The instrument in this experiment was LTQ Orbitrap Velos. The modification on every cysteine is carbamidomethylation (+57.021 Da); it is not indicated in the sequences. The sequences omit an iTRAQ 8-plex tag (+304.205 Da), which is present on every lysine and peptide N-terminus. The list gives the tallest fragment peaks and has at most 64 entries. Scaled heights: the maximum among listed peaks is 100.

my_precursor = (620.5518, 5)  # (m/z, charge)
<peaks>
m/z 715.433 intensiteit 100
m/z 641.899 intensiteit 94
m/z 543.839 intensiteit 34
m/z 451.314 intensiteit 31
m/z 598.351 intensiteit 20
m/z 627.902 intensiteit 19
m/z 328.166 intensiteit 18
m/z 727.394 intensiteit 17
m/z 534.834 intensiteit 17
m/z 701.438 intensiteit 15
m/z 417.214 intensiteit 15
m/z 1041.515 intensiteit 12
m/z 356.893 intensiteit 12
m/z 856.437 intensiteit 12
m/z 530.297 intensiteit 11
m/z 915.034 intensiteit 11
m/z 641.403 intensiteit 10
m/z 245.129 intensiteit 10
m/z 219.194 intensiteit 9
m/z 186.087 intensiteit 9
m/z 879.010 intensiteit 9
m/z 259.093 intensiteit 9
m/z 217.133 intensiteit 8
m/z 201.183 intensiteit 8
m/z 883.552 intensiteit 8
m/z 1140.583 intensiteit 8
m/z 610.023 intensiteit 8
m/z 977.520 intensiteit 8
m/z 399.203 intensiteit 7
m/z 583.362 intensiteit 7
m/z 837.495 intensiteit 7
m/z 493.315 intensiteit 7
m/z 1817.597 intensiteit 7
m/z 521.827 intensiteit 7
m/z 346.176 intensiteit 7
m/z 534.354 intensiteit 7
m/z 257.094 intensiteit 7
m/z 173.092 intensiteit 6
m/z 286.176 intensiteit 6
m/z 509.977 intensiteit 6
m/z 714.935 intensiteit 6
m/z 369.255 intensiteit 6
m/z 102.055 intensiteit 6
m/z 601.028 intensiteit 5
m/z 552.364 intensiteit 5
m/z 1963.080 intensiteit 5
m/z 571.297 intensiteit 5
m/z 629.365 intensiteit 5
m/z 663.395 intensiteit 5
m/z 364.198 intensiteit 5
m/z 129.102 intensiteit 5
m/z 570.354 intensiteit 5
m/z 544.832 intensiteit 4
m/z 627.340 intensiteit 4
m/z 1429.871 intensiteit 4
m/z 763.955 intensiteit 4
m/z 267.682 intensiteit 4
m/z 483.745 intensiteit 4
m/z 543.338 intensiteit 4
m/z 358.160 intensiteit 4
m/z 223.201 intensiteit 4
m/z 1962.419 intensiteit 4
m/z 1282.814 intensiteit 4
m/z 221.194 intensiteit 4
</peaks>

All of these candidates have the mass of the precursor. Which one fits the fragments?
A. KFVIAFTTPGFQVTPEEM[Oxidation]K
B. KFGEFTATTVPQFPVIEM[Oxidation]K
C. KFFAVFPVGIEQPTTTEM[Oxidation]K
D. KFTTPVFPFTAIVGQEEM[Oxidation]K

D, namely KFTTPVFPFTAIVGQEEM[Oxidation]K. b and y ion matches: 6 for A, 5 for B, 5 for C and 16 for D.

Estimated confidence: 0.99
Peak assignments:
- 715.433: b7^2+
- 641.899: b6^2+
- 543.839: b4^2+
- 451.314: y1
- 598.351: y2
- 328.166: int(PFT-H2O)
- 727.394: y3
- 534.834: b4-H2O^2+
- 417.214: int(PFTA)
- 1041.515: y6
- 856.437: y4
- 530.297: int(PFTAI)
- 915.034: b11-NH3^2+
- 245.129: int(FP)
- 186.087: int(GQ)
- 879.010: b10-H2O^2+
- 259.093: int(EE)
- 217.133: int(FP-CO)
- 1140.583: y7
- 977.520: y6-CH4SO
- 583.362: b5-H2O^2+
- 837.495: b9^2+
- 493.315: b3^2+
- 346.176: int(PFT)
- 534.354: y2-CH4SO
- 173.092: int(TA)
- 286.176: int(TAI)
- 369.255: b1^2+
- 102.055: E immonium
- 629.365: int(PFTAIV)
- 663.395: y3-CH4SO
- 364.198: y3^2+
- 627.340: y8^2+
- 1429.871: b7
- 763.955: b8^2+
- 483.745: y5-H2O^2+